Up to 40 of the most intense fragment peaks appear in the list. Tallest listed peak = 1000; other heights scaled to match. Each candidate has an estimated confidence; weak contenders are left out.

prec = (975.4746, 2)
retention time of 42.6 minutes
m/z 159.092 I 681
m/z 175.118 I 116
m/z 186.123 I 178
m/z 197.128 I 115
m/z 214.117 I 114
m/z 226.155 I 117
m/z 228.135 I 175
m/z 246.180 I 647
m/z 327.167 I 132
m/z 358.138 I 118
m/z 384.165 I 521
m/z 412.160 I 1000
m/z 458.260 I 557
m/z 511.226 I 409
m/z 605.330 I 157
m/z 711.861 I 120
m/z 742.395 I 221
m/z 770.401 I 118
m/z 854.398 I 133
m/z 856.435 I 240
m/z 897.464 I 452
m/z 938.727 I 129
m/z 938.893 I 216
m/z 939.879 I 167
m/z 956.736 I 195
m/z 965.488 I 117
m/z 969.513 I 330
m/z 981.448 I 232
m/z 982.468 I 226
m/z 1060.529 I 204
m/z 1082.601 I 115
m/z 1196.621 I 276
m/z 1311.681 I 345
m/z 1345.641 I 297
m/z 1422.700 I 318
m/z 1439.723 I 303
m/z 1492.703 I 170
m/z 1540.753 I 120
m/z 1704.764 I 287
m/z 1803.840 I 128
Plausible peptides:
1. AN[-17.0265]GWVQDNIINHFPDVK (70%)
2. other (30%)
Observed mass: 1948.935 Da
Peak labels:
m/z 159.092 I 681 [immonium W]
m/z 175.118 I 116 [none]
m/z 186.123 I 178 [none]
m/z 197.128 I 115 [none]
m/z 214.117 I 114 [none]
m/z 226.155 I 117 [none]
m/z 228.135 I 175 [internal VQ]
m/z 246.180 I 647 [y2]
m/z 327.167 I 132 [none]
m/z 358.138 I 118 [internal QDN]
m/z 384.165 I 521 [a4]
m/z 412.160 I 1000 [b4]
m/z 458.260 I 557 [y4]
m/z 511.226 I 409 [b5]
m/z 605.330 I 157 [y5]
m/z 711.861 I 120 [y12-NH3 2+]
m/z 742.395 I 221 [y6]
m/z 770.401 I 118 [none]
m/z 854.398 I 133 [none]
m/z 856.435 I 240 [y7]
m/z 897.464 I 452 [none]
m/z 938.727 I 129 [none]
m/z 938.893 I 216 [none]
m/z 939.879 I 167 [none]
m/z 956.736 I 195 [none]
m/z 965.488 I 117 [none]
m/z 969.513 I 330 [y8]
m/z 981.448 I 232 [b9]
m/z 982.468 I 226 [none]
m/z 1060.529 I 204 [none]
m/z 1082.601 I 115 [y9]
m/z 1196.621 I 276 [y10]
m/z 1311.681 I 345 [y11]
m/z 1345.641 I 297 [b12]
m/z 1422.700 I 318 [y12-NH3]
m/z 1439.723 I 303 [y12]
m/z 1492.703 I 170 [b13]
m/z 1540.753 I 120 [none]
m/z 1704.764 I 287 [b15]
m/z 1803.840 I 128 [b16]

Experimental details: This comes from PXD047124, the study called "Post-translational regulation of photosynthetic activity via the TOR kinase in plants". Species of origin: Nicotiana benthamiana. Sample conditions: material: leaf. Proteins were cut into peptides with trypsin. Acquisition details: instrument Q Exactive, fragmentation HCD.